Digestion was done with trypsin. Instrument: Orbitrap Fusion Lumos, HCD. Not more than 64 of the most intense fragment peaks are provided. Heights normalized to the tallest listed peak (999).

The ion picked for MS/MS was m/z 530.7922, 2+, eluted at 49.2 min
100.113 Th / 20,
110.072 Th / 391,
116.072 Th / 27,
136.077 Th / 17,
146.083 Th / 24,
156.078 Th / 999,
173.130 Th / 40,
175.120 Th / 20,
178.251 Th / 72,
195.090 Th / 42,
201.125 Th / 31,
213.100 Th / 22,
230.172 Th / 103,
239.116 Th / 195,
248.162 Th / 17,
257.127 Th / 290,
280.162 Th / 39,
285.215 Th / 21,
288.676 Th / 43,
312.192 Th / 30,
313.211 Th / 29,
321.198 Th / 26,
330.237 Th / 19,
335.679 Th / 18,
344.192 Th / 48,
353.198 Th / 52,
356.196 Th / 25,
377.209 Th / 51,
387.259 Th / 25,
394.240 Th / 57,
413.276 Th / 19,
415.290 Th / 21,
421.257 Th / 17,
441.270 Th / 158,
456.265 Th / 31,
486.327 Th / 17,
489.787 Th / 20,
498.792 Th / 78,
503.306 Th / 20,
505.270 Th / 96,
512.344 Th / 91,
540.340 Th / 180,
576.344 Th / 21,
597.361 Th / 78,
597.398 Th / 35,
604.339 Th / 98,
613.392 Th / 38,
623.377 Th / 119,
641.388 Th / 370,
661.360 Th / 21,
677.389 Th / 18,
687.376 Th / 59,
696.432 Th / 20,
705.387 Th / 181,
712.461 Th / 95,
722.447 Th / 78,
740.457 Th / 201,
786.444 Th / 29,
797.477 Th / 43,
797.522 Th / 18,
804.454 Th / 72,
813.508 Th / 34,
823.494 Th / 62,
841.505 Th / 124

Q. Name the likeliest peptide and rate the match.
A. [+229.1629]-M[+15.9949]QVTVTH
Match confidence: confident

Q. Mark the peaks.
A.
y1 156.078
y2 257.127
y3 356.196
b1 377.209
b2 505.270
b3 604.339
b4 705.387
b5 804.454
y2-H2O 239.116
b2-CH4SO 441.270
b3-CH4SO 540.340
b4-CH4SO 641.388
b4-H2O 687.376
b5-CH4SO 740.457
b5-H2O 786.444
b6-CH4SO 841.505
a3 576.344
a4 677.389
p-CH4SO++ 498.792
internal VT-CO 173.130
internal VT 201.125
Imm-H 110.072
tag ion 230.172

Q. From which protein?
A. OsmC family protein (Dhaf_2780, B8FX85), residues 1 to 7.

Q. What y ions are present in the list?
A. y1, y2 and y3.